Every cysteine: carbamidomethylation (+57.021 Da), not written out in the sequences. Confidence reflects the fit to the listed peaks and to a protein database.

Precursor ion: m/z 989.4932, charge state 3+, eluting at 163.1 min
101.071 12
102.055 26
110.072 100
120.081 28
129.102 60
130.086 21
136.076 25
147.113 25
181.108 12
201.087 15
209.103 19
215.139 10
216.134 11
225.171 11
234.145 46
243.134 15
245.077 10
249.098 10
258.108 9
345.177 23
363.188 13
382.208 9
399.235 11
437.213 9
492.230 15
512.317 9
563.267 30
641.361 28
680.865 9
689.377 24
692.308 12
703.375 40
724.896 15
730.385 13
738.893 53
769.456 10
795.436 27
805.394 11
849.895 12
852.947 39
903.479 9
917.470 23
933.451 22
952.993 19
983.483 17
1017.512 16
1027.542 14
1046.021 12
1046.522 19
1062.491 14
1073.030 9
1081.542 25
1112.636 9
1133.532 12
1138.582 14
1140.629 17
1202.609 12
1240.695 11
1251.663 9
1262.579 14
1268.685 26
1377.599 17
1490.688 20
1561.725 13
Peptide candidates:
#1 RLEIEKEELQHALDEAEGALEAEESK - 0.99
Modifications: none | Chemical formula: C125H204N34O49 | Precursor error: +2.1 ppm | Intensity explained: 88% | Bond coverage: 22 of 25 | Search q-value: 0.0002 | Neutral mass: 2965.458 Da | Residues whose order the peaks leave open: R1-E3
Explained peaks:
m/z 101.071: immonium Q
m/z 102.055: immonium E
m/z 110.072: immonium H
m/z 129.102: y1-H2O
m/z 130.086: y1-NH3
m/z 147.113: y1
m/z 181.108: int HA-CO
m/z 201.087: int EA
m/z 209.103: int HA
m/z 215.139: int LE-CO
m/z 216.134: y2-H2O
m/z 234.145: y2
m/z 243.134: int LE
m/z 245.077: int DE
m/z 258.108: int AEG
m/z 345.177: y3-H2O
m/z 363.188: y3
m/z 382.208: b3-NH3
m/z 399.235: b3
m/z 437.213: int HALD
m/z 492.230: y4
m/z 512.317: b4
m/z 563.267: y5
m/z 641.361: b5
m/z 692.308: y6
m/z 703.375: b11(2+)
m/z 730.385: b12-NH3(2+)
m/z 738.893: b12(2+)
m/z 769.456: b6
m/z 795.436: b13(2+)
m/z 805.394: y7
m/z 849.895: y16(2+)
m/z 852.947: b14(2+)
m/z 917.470: b15(2+)
m/z 933.451: y9
m/z 952.993: b16(2+)
m/z 983.483: p-H2O(3+)
m/z 1017.512: b17(2+)
m/z 1027.542: b8
m/z 1046.021: b18(2+)
m/z 1046.522: b18(2+)+i
m/z 1062.491: y10
m/z 1073.030: b19-NH3(2+)
m/z 1081.542: b19(2+)
m/z 1112.636: a9
m/z 1133.532: y11
m/z 1140.629: b9
m/z 1202.609: b21(2+)
m/z 1240.695: a10
m/z 1251.663: b10-NH3
m/z 1262.579: y12
m/z 1268.685: b10
m/z 1377.599: y13
m/z 1490.688: y14
m/z 1561.725: y15

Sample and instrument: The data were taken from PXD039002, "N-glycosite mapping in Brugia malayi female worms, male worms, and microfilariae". Derived from Brugia malayi. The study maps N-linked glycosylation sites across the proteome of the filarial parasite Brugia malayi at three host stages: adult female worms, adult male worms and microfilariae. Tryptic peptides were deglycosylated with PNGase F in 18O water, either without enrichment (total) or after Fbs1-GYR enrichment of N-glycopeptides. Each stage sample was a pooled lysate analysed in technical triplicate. Digestion protease: trypsin. Which instrument? Q Exactive.